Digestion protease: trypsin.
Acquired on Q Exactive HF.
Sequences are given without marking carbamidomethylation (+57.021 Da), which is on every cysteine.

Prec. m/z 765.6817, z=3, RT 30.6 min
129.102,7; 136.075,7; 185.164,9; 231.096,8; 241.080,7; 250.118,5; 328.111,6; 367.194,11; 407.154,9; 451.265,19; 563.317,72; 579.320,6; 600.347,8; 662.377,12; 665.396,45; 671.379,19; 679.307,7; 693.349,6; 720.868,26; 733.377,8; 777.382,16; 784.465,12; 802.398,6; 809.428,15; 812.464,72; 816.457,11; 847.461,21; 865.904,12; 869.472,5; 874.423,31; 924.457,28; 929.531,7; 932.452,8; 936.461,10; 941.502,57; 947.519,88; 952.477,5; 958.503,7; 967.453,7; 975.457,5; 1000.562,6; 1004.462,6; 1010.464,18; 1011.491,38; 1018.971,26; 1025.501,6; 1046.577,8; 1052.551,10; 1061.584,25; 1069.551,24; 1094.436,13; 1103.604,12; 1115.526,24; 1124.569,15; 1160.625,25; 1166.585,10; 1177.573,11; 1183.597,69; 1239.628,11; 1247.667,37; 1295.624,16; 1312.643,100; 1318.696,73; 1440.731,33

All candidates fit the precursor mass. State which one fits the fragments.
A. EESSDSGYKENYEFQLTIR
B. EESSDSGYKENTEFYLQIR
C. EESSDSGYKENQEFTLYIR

EESSDSGYKENQEFTLYIR, option C. Tally of matched b and y ions: 9 for A, 9 for B and 13 for C.

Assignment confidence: confident, 99%
Fragment assignments: [(451.265, "y3 +YIR"), (665.396, "y5 +TL"), (812.464, "y6 +F"), (941.502, "y7 +E"), (1069.551, "y8 +Q"), (1183.597, "y9 +N"), (1312.643, "y10 +E"), (1440.731, "y11 +K"), (720.868, "y11(2+)"), (802.398, "y12(2+) +Y"), (874.423, "y14(2+) +SG"), (975.457, "y16(2+) +SD"), (1018.971, "y17(2+) +S"), (924.457, "y7-17"), (1052.551, "y8-17"), (1166.585, "y9-17"), (1295.624, "y10-17"), (865.904, "y14-17(2+)"), (1010.464, "y17-17(2+)"), (241.080, "b2-18"), (328.111, "b3-18"), (1094.436, "b10-18"), (231.096, "a2"), (136.075, "imm Y")]
Likely also present: VLEQLTGQVPVYGK/2 at m/z 765.93, with y3 367.194, y5 563.317, y6 662.377, y8 847.461, y10 1061.584